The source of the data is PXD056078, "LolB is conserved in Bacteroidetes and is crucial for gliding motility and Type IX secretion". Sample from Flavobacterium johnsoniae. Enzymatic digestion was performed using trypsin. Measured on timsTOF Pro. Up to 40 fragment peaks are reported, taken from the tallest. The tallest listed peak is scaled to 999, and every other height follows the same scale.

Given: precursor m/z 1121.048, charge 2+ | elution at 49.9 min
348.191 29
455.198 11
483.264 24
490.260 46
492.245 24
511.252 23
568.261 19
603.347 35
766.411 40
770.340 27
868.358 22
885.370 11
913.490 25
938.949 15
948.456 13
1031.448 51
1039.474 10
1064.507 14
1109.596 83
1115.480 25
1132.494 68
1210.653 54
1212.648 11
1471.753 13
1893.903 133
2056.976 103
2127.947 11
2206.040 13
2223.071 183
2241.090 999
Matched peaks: 2241.090: p; 1893.903: y17; 2056.976: y18; 1109.596: y10; 1132.494: b10; 1210.653: y11; 1031.448: b9; 490.260: y5; 766.411: y7; 603.347: y6; 348.191: b3; 770.340: b7; 1115.480: b10-NH3; 913.490: y8; 483.264: a4; 511.252: b4; 938.949: y17-NH3^2; 1064.507: y19^2; 1471.753: y13
Shortlist:
#1 LAYYGSDNFTPVFYLNGATK: 99%
Theoretical neutral mass: 2240.0790 Da
Share of listed intensity explained: 85%
Bond coverage: 11 of 19
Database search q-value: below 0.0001
From protein: TonB-linked outer membrane protein, SusC/RagA family (SAMN05444388_101374, A0A1M5GE35)
Observed mass: 2240.081 Da